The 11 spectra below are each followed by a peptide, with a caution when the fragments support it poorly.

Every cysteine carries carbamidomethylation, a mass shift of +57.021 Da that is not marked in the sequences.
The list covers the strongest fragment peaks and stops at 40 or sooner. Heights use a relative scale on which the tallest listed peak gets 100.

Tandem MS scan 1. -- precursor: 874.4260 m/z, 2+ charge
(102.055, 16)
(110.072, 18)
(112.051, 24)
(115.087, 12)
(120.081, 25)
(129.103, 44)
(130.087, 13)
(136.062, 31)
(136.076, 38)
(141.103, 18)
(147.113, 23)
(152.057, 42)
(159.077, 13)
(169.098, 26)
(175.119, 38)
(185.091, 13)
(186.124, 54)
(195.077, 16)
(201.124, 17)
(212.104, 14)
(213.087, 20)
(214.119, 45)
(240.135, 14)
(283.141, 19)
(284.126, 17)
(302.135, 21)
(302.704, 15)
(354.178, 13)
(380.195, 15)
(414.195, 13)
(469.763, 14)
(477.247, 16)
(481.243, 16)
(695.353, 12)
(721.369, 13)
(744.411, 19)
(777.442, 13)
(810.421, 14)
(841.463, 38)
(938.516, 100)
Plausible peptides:
1. NVTGAT(+79.97)SVPPPNAMLAK	tentative
2. NVTGATS(+79.97)VPPPNAMLAK	speculative
3. NVT(+79.97)GATSVPPPNAMLAK	speculative
Too few site-determining ions to place the modification firmly.
Protein's organism: Neurospora crassa
Neutral mass: 1746.837 Da
Labelled peaks (top candidate): y(1) = 147.113; y(7) = 744.411; y(8) = 841.463; y(9) = 938.516; y(9)++ = 469.763; b(2) = 214.119; y(1)-H2O = 129.103; y(1)-NH3 = 130.087; y(2)-NH3 = 201.124; b(4)-H2O = 354.178; a(2) = 186.124; internal-PNA = 283.141; internal-PPNA = 380.195; internal-PPPNA = 477.247

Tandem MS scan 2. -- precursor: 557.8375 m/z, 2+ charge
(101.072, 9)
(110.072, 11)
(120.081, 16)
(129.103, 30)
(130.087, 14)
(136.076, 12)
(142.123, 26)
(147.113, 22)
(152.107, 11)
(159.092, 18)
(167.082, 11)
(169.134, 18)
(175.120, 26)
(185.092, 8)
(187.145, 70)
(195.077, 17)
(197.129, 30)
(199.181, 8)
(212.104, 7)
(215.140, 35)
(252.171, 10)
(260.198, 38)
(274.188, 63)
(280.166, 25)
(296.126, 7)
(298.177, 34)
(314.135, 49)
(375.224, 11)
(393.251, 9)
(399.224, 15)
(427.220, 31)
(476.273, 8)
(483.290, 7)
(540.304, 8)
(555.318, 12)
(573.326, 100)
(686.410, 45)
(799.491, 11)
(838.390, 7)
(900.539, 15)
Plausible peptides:
1. LTTILPTDLK	firm
Modifications: none
Molecular formula: C51H91N11O16
Protein's organism: Neurospora crassa
Neutral mass: 1113.660 Da
Labelled peaks: y(1) = 147.113; y(2) = 260.198; y(3) = 375.224; y(4) = 476.273; y(5) = 573.326; y(6) = 686.410; y(7) = 799.491; y(8) = 900.539; b(2) = 215.140; y(1)-H2O = 129.103; y(1)-NH3 = 130.087; y(5)-H2O = 555.318; b(2)-H2O = 197.129; b(3)-H2O = 298.177; a(2) = 187.145; internal-PTD-H2O = 296.126; internal-PTD = 314.135; internal-LPTD = 427.220

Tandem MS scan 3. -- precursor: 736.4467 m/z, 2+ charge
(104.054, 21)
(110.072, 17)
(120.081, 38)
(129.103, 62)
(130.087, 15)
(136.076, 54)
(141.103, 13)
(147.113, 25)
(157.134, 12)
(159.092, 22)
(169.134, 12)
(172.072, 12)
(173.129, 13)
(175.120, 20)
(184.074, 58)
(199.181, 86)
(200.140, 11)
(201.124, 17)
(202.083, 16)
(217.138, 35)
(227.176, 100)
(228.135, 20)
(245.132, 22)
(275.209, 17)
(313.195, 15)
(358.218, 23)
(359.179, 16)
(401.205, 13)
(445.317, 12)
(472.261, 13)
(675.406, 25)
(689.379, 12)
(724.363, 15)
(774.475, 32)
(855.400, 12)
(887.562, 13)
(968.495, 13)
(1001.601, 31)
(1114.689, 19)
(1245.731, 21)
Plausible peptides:
1. ILMLNLVTEAVKK	firm
Modifications: none
Molecular formula: C67H122N16O18S
Protein's organism: Neurospora crassa
Neutral mass: 1470.879 Da
Labelled peaks: y(1) = 147.113; y(2) = 275.209; y(4) = 445.317; y(6) = 675.406; y(7) = 774.475; y(8) = 887.562; y(9) = 1001.601; y(10) = 1114.689; y(11) = 1245.731; b(2) = 227.176; b(3) = 358.218; y(1)-H2O = 129.103; y(1)-NH3 = 130.087; a(2) = 199.181; internal-VT-CO = 173.129; internal-LN-CO = 200.140; internal-VT = 201.124; internal-LM-CO = 217.138; internal-LN = 228.135; internal-LM = 245.132; internal-MLN = 359.179; internal-VTEA = 401.205; internal-LMLN = 472.261; M immonium = 104.054

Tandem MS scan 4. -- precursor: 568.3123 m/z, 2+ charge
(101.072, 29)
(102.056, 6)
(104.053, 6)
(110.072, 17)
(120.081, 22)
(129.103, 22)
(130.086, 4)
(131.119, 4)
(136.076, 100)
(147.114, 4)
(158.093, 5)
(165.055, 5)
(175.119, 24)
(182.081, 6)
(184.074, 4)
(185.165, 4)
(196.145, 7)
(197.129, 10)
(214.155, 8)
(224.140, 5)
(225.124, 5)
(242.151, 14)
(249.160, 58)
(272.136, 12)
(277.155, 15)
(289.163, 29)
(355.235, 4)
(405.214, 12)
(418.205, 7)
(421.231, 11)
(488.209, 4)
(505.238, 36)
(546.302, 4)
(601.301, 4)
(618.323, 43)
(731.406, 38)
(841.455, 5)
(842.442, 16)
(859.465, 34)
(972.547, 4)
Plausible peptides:
1. YLQLLSENR	firm
Modifications: none
Molecular formula: C50H82N14O16
Protein's organism: Neurospora crassa
Neutral mass: 1134.610 Da
Labelled peaks: y(1) = 175.119; y(2) = 289.163; y(3) = 418.205; y(4) = 505.238; y(5) = 618.323; y(6) = 731.406; y(7) = 859.465; y(8) = 972.547; b(2) = 277.155; b(3) = 405.214; y(1)-NH3 = 158.093; y(2)-NH3 = 272.136; y(4)-NH3 = 488.209; y(5)-NH3 = 601.301; y(7)-H2O = 841.455; y(7)-NH3 = 842.442; y(7)-H2O++ = 421.231; a(2) = 249.160; internal-LQ-CO = 214.155; internal-LQ = 242.151; internal-LQL = 355.235; Q immonium = 101.072; E immonium = 102.056; Y immonium = 136.076

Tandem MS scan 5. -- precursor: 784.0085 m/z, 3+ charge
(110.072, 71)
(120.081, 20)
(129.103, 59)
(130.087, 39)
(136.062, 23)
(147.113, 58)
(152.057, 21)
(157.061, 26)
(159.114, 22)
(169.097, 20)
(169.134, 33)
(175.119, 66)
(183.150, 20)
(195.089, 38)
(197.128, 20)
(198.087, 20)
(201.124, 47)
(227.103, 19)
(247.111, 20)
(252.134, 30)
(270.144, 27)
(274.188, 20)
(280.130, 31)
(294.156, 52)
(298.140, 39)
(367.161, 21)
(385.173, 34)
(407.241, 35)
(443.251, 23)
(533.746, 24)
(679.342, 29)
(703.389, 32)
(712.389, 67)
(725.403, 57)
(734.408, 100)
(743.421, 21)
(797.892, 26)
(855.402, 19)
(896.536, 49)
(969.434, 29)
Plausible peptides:
1. (-17.03)-QSVSSADSDSLSDYRDGLT(+79.97)GVK	speculative
2. (-17.03)-QSVSSADSDSLS(+79.97)DYRDGLTGVK	speculative
3. (-17.03)-QSVSSADS(+79.97)DSLSDYRDGLTGVK	speculative
4. (-17.03)-QSVSSADSDS(+79.97)LSDYRDGLTGVK	speculative
Too few site-determining ions to place the modification firmly.
Neutral mass: 2349.004 Da
Labelled peaks (top candidate): y(1) = 147.113; b(3) = 298.140; b(4) = 385.173; y(1)-H2O = 129.103; y(1)-NH3 = 130.087; y(15)-H3PO4++ = 797.892; y(16)-H3PO4++ = 855.402; b(3)-H2O = 280.130; b(4)-H2O = 367.161; a(3) = 270.144

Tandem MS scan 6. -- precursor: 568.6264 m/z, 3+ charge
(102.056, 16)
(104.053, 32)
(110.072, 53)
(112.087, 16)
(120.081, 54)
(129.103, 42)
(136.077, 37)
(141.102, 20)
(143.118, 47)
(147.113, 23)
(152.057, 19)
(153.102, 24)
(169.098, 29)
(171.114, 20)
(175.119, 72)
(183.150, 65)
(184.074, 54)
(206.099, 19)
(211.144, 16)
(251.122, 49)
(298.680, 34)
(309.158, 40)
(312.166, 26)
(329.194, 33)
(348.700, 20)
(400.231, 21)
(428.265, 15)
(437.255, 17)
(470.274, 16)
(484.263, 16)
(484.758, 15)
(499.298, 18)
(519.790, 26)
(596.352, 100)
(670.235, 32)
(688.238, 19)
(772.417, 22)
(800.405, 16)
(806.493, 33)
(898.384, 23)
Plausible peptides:
1. RYS(+79.97)NSPIPLPAVPGR	tentative
2. RYSNS(+79.97)PIPLPAVPGR	tentative
3. RY(+79.97)SNSPIPLPAVPGR	speculative
Too few site-determining ions to place the modification firmly.
Protein's organism: Neurospora crassa
Neutral mass: 1702.857 Da
Labelled peaks (top candidate): y(1) = 175.119; y(3) = 329.194; y(4) = 428.265; y(5) = 499.298; y(6) = 596.352; y(6)++ = 298.680; y(8) = 806.493; b(5) = 688.238; b(7) = 898.384; y(3)-NH3 = 312.166; b(5)-H2O = 670.235; b(7)-H3PO4 = 800.405; R-NH3 immonium = 112.087; Y immonium = 136.077

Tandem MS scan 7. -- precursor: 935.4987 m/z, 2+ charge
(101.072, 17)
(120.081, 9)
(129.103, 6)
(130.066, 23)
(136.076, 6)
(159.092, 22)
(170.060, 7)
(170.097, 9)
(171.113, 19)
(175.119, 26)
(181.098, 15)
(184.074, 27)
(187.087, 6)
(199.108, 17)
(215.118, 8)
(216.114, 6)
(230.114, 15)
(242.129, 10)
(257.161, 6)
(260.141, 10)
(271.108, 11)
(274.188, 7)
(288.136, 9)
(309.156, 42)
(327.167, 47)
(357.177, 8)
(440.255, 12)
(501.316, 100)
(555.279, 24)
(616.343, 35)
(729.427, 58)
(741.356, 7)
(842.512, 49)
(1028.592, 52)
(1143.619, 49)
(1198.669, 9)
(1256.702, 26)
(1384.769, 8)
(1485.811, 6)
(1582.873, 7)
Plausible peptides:
1. WTPTQLDWIIDGAVVR	firm
Modifications: none
Molecular formula: C87H132N22O24
Protein's organism: Neurospora crassa
Neutral mass: 1868.983 Da
Labelled peaks: y(1) = 175.119; y(2) = 274.188; y(5) = 501.316; y(6) = 616.343; y(7) = 729.427; y(8) = 842.512; y(9) = 1028.592; y(10) = 1143.619; y(11) = 1256.702; y(12) = 1384.769; y(13) = 1485.811; y(14) = 1582.873; b(2) = 288.136; y(2)-NH3 = 257.161; a(2) = 260.141; internal-AV = 171.113; internal-TP-H2O = 181.098; internal-TP = 199.108; internal-TQ = 230.114; internal-PTQ-H2O = 309.156; internal-PTQ = 327.167; internal-QLD = 357.177; internal-PTQL = 440.255; internal-PTQLD = 555.279; internal-PTQLDW = 741.356; Q immonium = 101.072; W immonium = 159.092

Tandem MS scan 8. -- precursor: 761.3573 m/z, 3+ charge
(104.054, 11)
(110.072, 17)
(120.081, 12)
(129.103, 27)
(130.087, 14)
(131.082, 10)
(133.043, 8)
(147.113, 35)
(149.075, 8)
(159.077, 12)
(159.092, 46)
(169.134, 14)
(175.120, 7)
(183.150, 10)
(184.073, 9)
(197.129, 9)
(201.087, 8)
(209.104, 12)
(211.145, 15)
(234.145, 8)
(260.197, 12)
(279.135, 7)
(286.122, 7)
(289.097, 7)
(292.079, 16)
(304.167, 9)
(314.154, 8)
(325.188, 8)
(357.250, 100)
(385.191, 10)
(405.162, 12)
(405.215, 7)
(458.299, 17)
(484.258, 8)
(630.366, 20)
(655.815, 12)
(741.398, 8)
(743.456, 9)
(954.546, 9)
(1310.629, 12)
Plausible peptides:
1. SALGCGALAGNPFGIDREMMSK	tentative
Neutral mass: 2281.050 Da
Labelled peaks: y(1) = 147.113; y(2) = 234.145; y(11) = 1310.629; y(11)++ = 655.815; b(2) = 159.077; y(1)-H2O = 129.103; y(1)-NH3 = 130.087; a(2) = 131.082; internal-CGA = 289.097; M immonium = 104.054; F immonium = 120.081; C(cam) immonium = 133.043

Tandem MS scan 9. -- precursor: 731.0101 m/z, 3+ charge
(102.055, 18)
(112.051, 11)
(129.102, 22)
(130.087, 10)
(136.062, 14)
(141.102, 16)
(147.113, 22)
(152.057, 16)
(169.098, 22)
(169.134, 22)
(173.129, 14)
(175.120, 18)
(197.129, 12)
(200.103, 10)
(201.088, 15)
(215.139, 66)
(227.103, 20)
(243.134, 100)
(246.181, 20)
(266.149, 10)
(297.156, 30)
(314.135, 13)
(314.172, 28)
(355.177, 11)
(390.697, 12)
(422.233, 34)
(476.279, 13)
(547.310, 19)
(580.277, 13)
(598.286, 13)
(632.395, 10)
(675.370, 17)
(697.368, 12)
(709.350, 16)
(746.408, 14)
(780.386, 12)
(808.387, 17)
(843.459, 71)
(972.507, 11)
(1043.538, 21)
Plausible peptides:
1. LEAPESSAS(+79.97)PVAEPAQATEVK	fair
2. LEAPESS(+79.97)ASPVAEPAQATEVK	speculative
3. LEAPES(+79.97)SASPVAEPAQATEVK	speculative
Too few site-determining ions to place the modification firmly.
Protein's organism: Neurospora crassa
Neutral mass: 2190.008 Da
Labelled peaks (top candidate): y(1) = 147.113; y(2) = 246.181; y(5) = 547.310; y(6) = 675.370; y(7) = 746.408; y(8) = 843.459; y(8)++ = 422.233; y(9) = 972.507; y(10) = 1043.538; b(2) = 243.134; b(3) = 314.172; y(1)-H2O = 129.102; y(1)-NH3 = 130.087; a(2) = 215.139; internal-AP-CO = 141.102; internal-AP = 169.098; internal-PV-CO = 169.134; internal-PV = 197.129; internal-AQ = 200.103; internal-EA = 201.088; internal-PE = 227.103; internal-PAQ = 297.156; internal-PES = 314.135; internal-PAQATE = 598.286; E immonium = 102.055

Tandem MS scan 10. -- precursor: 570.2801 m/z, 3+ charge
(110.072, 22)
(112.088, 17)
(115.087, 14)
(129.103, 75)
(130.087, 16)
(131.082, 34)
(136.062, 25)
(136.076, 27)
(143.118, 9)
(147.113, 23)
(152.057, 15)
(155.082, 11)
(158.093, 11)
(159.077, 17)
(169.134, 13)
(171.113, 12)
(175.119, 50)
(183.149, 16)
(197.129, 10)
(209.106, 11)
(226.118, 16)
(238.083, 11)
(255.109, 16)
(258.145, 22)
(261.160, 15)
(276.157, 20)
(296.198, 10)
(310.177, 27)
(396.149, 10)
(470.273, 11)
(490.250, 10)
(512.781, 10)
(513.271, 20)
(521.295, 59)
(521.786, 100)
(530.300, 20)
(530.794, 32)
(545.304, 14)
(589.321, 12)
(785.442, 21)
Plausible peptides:
1. SAS(+79.97)NAVADKPVVVDEK	fair
2. S(+79.97)ASNAVADKPVVVDEK	speculative
Too few site-determining ions to place the modification firmly.
Protein's organism: Neurospora crassa
Neutral mass: 1707.818 Da
Labelled peaks (top candidate): y(1) = 147.113; y(2) = 276.157; y(4) = 490.250; y(5) = 589.321; y(7) = 785.442; b(2) = 159.077; y(1)-H2O = 129.103; y(1)-NH3 = 130.087; y(2)-H2O = 258.145; a(2) = 131.082

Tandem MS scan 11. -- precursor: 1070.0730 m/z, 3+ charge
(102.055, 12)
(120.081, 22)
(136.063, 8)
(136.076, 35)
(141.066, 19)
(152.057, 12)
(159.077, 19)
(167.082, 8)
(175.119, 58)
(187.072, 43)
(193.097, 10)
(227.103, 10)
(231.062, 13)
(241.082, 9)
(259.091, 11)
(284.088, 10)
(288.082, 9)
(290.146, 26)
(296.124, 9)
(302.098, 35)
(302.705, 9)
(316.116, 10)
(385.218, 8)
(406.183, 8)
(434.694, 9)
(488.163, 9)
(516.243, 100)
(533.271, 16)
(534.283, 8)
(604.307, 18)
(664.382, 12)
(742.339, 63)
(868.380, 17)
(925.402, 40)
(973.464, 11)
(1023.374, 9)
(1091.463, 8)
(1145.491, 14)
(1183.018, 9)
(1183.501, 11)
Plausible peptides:
1. ADDGEEEGEERLEFDDEGYGGS(+79.97)PEPEDR	good
Modifications: phosphorylation on S22
Molecular formula: C127H183N34O62P
Protein's organism: Neurospora crassa
Neutral mass: 3207.197 Da
Labelled peaks: y(1) = 175.119; y(2) = 290.146; y(4) = 516.243; y(6) = 742.339; y(9) = 1023.374; b(2) = 187.072; b(3) = 302.098; b(5) = 488.163; y(7)-H3PO4++ = 406.183; y(8)-H3PO4 = 868.380; y(8)-H3PO4++ = 434.694; y(9)-H3PO4 = 925.402; y(11)-H3PO4 = 1145.491; b(3)-H2O = 284.088; a(2) = 159.077; internal-PE = 227.103; internal-DD = 231.062; internal-EE-H2O = 241.082; internal-EE = 259.091; internal-DDG = 288.082; internal-GEE = 316.116; E immonium = 102.055; F immonium = 120.081; Y immonium = 136.076

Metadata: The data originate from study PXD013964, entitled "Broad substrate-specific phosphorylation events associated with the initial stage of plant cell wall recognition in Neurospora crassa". Origin (species): Neurospora crassa. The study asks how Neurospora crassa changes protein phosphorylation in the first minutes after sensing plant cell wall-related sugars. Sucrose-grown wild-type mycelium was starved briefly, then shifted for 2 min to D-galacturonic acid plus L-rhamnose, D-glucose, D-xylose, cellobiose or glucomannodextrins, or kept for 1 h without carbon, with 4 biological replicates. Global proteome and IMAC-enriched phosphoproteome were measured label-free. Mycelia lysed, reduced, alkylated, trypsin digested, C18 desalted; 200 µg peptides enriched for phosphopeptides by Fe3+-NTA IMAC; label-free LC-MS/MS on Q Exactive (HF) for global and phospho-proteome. Protease used: trypsin.